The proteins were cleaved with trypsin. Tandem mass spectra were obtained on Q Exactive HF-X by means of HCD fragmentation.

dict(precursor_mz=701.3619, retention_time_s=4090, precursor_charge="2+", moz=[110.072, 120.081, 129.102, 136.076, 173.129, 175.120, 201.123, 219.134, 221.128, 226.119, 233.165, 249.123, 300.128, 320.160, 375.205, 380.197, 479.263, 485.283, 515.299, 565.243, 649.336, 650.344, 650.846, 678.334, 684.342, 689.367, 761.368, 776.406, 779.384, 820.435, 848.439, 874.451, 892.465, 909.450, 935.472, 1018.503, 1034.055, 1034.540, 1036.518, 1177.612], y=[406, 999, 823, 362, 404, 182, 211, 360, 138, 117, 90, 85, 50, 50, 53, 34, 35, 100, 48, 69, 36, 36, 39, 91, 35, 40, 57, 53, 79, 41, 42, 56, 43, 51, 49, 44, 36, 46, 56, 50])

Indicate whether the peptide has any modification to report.
None to report.

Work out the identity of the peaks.
y2	219.134
b3	300.128
b5	565.243
b6	678.334
b7	779.384
b8	892.465
b10	1036.518
y2-H2O	201.123
b7-H2O	761.368
b8-H2O	874.451
b10-H2O	1018.503
imm(H)	110.072
imm(F)	120.081

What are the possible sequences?
NNAQHLTISGFSL - secure

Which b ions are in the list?
b3, b5, b6, b7, b8 and b10.

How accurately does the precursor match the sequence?
Compared with the calculated m/z (701.3597), the error amounts to +3.2 ppm.

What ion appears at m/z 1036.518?
That's b10 at m/z 1036.518, in other words the first 10 residues (NNAQHLTISG), charge 1+.